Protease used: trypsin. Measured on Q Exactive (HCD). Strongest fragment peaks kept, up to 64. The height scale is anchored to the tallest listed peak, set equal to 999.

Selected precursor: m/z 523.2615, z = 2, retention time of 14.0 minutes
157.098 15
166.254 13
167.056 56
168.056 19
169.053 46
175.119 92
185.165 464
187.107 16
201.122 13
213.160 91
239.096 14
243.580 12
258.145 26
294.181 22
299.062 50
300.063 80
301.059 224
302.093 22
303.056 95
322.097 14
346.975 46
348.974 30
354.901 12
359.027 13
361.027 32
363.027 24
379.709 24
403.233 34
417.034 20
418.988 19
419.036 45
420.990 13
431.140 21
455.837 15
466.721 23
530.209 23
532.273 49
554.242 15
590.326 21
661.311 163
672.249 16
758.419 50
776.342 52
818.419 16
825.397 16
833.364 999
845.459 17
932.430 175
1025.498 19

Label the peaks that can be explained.
175.119 → y1
403.233 → y3
532.273 → y4
661.311 → y5
776.342 → y6
833.364 → y7
932.430 → y8
466.721 → y8^2
213.160 → b2
185.165 → a2
157.098 → internal VG
431.140 → internal GDEE

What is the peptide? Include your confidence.
LVGDEEVER [very high]

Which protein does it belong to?
Receptor-like serine/threonine-protein kinase (LOC104217227, A0A1U7VTK0, Nicotiana sylvestris), residues 719 to 727; the same sequence is also encoded elsewhere (other genes: 2).

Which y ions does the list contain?
y1, y3, y4, y5, y6, y7 and y8.

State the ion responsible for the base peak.
The signal at m/z 833.364 corresponds to y7, namely the last 7 residues (GDEEVER), charge 1+.